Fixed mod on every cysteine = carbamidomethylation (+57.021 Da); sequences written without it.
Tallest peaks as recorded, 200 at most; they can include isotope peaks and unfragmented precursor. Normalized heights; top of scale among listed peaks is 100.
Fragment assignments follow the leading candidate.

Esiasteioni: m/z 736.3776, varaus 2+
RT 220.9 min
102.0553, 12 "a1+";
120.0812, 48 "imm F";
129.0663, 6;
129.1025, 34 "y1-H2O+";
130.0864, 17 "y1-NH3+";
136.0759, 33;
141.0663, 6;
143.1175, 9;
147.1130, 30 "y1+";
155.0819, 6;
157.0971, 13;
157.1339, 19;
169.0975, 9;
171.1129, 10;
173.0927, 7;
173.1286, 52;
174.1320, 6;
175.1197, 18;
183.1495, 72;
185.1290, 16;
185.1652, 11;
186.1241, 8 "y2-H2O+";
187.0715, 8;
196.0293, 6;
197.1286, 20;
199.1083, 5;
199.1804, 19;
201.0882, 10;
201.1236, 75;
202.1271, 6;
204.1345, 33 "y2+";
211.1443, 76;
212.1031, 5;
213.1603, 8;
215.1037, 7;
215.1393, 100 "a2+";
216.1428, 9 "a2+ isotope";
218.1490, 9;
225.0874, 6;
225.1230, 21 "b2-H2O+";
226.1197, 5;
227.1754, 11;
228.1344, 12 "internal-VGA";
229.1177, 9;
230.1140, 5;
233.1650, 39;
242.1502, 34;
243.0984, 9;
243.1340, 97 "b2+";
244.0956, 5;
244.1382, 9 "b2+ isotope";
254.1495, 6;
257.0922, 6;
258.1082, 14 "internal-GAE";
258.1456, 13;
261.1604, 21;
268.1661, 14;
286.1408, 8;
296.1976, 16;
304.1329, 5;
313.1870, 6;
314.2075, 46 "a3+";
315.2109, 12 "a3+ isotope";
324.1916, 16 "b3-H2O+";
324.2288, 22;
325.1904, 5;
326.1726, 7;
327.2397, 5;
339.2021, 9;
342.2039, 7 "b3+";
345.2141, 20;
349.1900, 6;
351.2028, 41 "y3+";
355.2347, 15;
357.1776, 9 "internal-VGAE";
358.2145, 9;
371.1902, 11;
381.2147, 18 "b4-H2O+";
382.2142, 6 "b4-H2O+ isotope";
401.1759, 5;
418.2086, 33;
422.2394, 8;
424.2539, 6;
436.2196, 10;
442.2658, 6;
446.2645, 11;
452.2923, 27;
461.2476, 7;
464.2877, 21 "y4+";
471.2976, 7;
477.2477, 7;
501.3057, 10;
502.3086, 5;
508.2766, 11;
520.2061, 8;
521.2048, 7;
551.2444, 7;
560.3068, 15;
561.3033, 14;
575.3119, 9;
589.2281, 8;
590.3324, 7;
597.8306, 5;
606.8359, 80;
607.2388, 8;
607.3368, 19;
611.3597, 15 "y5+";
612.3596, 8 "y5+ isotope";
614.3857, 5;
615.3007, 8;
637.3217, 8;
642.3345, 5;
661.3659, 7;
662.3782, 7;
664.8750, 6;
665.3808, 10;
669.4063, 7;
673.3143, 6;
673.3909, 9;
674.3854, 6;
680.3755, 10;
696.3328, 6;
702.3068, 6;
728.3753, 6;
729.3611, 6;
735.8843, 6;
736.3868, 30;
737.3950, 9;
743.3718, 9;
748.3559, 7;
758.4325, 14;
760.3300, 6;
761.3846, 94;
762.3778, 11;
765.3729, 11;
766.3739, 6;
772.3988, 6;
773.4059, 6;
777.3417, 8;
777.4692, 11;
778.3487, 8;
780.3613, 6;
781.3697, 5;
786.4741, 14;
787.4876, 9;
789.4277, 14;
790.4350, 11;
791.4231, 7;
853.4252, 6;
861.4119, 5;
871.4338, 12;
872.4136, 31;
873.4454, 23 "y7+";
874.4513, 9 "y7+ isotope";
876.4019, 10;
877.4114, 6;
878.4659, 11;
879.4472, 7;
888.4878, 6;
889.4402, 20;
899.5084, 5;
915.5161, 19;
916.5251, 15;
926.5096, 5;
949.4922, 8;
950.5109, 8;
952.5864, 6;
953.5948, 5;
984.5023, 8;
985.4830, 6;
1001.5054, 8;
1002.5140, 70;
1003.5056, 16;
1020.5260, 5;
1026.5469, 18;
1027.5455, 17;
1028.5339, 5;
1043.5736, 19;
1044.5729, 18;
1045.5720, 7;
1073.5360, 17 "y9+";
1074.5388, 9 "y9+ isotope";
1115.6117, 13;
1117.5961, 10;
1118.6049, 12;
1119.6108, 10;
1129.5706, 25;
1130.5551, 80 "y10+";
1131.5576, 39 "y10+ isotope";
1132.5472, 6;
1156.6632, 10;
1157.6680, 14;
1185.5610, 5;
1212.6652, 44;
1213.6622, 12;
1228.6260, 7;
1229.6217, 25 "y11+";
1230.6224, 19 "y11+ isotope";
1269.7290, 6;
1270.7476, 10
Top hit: ELVGAEN[Deamidated]FFLFGK (confidence 0.99)
Elemental formula: C71H102N14O20
Calculated monoisotopic mass: 1470.7395 Da
Precursor mass error: +0.8 ppm
Explained intensity: 28%
Bond coverage: 9 of 12

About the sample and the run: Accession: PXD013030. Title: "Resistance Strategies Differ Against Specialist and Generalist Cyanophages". Conditions of this sample: organism: Synechococcus; treatment: cyanophage infection. For digestion, trypsin was used. The measurements used Q Exactive as the mass spectrometer and HCD for fragmentation.